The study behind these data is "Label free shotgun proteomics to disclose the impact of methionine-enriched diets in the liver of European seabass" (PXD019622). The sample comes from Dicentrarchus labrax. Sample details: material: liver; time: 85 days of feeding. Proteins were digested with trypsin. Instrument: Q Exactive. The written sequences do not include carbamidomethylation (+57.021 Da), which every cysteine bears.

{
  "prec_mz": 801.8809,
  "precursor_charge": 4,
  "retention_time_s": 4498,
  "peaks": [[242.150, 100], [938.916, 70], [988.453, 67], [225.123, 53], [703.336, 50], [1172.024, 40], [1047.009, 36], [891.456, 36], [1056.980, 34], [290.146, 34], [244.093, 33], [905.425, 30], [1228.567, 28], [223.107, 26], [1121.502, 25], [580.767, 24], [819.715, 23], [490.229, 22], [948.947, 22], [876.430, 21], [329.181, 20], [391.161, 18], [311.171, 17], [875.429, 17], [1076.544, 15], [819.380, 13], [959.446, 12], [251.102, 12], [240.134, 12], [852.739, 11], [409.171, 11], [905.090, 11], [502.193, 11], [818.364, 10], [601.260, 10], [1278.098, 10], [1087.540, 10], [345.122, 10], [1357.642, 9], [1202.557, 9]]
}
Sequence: LQSYGTVLTEHVGSNELTDRGEDAAAAEDR (0.99)
Calculated monoisotopic mass: 3203.4967 Da
Mass error: -0.7 ppm
Matched intensity: 76%
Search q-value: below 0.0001
From protein: 2'-deoxynucleoside 5'-phosphate N-hydrolase 1 (DNPH1, A0A8P4K0T0)
Protein positions: 50-79
Species: Dicentrarchus labrax
Observed mass: 3203.494 Da
Peak labels: internal-SY-28 223.11, b2-17 225.12, b2 242.15, internal-NE 244.09, internal-SY 251.10, y2 290.15, b3-18 311.17, b3 329.18, internal-SYGT 409.17, y4 490.23, y11^2+ 580.77, y7 703.34, y8 818.36, y23^3+ 819.38, y23^3+ isotope 819.72, y26^3+ 905.09, y26^3+ isotope 905.43, y18^2+ 938.92, y27^3+ 959.45, y19^2+ 988.45, y20^2+ 1056.98, y21^2+ 1121.50, y22^2+ 1172.02, y23^2+ 1228.57, y24^2+ 1278.10